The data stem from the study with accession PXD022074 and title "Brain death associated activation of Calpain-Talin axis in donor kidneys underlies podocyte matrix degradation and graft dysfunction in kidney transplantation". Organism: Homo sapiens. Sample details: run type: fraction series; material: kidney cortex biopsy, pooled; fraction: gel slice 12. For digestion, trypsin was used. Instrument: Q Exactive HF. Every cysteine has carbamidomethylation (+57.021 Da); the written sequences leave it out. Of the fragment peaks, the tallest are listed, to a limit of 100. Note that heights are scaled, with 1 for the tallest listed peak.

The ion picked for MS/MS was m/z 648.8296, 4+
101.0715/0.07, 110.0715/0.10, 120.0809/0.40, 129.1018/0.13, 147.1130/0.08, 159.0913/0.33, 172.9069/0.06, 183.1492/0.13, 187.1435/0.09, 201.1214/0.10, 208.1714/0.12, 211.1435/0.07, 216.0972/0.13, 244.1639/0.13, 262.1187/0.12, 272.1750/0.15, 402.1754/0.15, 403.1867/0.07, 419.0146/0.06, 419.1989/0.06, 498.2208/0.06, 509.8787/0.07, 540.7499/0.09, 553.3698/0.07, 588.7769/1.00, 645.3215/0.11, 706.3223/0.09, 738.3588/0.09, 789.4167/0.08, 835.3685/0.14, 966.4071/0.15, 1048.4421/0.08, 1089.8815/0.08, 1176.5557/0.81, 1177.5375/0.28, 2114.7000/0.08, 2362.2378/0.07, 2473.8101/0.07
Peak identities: y1 147.1130, y5 706.3223, y6 835.3685, y7 966.4071, y9 1176.5557, y9++ 588.7769, y10++ 645.3215, y11++ 738.3588, b7 789.4167, y1-H2O 129.1018, IP-CO internal 183.1492, LS internal 201.1214, IP internal 211.1435, SQ internal 216.0972, SQW internal 402.1754, Q immonium 101.0715, W immonium 159.0913
Best hit: LM(+15.99)KGEITLSQWIPLMEENCRK
Match confidence: 90%
Could also be: n/a
PTMs: oxidation on M2
Monoisotopic mass: 2591.2910 Da
Explained intensity: 61%
Backbone bonds with an ion: 8 of 20
Protein: Bifunctional epoxide hydrolase 2 (EPHX2, P34913)
Protein positions: 53-73
Order not fixed by the main ion series: L1-T7, L8-Q10, P13-L14, E17-R20